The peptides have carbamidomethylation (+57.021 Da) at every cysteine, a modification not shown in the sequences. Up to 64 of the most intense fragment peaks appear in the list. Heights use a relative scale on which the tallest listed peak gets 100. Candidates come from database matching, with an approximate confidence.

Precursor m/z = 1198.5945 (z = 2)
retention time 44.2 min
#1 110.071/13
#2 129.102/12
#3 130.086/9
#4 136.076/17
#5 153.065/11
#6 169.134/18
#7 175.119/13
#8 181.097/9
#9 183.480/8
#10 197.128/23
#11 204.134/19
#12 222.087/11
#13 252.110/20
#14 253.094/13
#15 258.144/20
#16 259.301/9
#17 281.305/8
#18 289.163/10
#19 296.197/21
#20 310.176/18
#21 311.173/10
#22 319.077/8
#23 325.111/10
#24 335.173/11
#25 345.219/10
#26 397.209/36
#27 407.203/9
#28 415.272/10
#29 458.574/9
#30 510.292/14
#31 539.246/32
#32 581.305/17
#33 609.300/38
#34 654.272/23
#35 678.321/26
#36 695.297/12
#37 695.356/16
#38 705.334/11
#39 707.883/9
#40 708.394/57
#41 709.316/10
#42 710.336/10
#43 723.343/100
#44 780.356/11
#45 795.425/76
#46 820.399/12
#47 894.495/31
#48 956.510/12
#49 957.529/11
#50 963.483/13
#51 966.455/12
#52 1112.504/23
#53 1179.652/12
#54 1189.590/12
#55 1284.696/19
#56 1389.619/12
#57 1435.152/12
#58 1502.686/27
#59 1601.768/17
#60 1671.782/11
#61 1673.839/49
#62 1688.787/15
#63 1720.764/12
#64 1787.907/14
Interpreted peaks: y2+ (310.176) | y3+ (397.209) | y4+ (510.292) | y6+ (708.394) | y7+ (795.425) | y8+ (894.495) | y11+ (1284.696) | y14+ (1673.839) | y15+ (1787.907) | b3+ (258.144) | b6+ (609.300) | b7+ (723.343) | b8+ (820.399) | b10+ (1112.504) | b12+ (1389.619) | b12++ (695.297) | b13+ (1502.686) | b14+ (1601.768) | b15+ (1688.787) | y1-H2O+ (129.102) | y1-NH3+ (130.086) | y10-H2O+ (1179.652) | b7-H2O+ (705.334) | b15-NH3+ (1671.782) | a6+ (581.305) | prec-H2O++ (1189.590) | internal HN (252.110) | internal DH (253.094) | internal PYESW[Trp->Kynurenin]L (780.356) | H immonium (110.071) | Y immonium (136.076)
Potential peptides:
  TGVVDHNPYESW[Trp->Kynurenin]LVSPTLSYK (prob. 90%)
PTMs: oxidation to kynurenine on W12
Mass error: +2.0 ppm
Explained intensity: 63%
Bond coverage: 12 of 20
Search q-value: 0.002
Measured neutral mass: 2395.174 Da
Order not fixed by the main ion series: T1-V3, V4-H6, Y9-E10, S11-W12, P16-T17, Y20-K21

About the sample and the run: The sample was prepared from Prevotella intermedia ATCC 25611 = DSM 20706. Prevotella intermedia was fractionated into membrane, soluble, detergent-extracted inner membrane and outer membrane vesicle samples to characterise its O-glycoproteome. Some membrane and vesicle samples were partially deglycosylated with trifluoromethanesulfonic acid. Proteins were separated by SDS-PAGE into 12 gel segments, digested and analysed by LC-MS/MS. Conditions of this sample: strain: ATCC 25611. The sample was digested using trypsin. Acquisition instrument: Orbitrap Fusion Lumos.